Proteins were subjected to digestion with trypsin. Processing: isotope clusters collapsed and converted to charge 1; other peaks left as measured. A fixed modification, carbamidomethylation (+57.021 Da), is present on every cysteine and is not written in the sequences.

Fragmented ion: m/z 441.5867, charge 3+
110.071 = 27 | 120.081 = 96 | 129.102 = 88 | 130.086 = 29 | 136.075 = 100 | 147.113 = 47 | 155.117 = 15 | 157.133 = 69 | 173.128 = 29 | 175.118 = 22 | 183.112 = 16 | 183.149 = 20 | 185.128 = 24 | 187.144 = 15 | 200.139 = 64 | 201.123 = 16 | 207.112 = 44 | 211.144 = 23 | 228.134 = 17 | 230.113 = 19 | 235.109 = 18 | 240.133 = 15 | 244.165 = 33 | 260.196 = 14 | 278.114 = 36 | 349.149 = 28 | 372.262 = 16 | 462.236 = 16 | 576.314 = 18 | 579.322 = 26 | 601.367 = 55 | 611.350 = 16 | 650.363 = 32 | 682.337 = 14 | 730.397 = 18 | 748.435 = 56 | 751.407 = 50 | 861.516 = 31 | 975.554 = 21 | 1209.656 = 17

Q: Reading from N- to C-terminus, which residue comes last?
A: Lysine, written K.

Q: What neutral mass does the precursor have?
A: Neutral mass: 1321.738 Da; formula: (m/z − 1.00728) × 3.

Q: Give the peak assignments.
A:
147.11  y1 +K
244.17  y2 +P
372.26  y3 +K
601.37  y5 +TQ
748.44  y6 +F
861.52  y7 +L
975.55  y8 +N
1209.66  y10 +AY
185.13  b2 +IA
462.24  b4 +YN
129.10  y1-H2O
130.09  y1-NH3
157.13  a2
200.14  NL-CO internal
207.11  AY-CO internal
228.13  NL internal
230.11  TQ internal
235.11  AY internal
278.11  YN internal
349.15  AYN internal
120.08  imm(F)
136.08  imm(Y)

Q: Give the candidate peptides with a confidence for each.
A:
1) IAYNLFTQKPK | 0.99

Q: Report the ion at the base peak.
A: For m/z 136.075, the assignment is imm(Y): the immonium ion of tyrosine.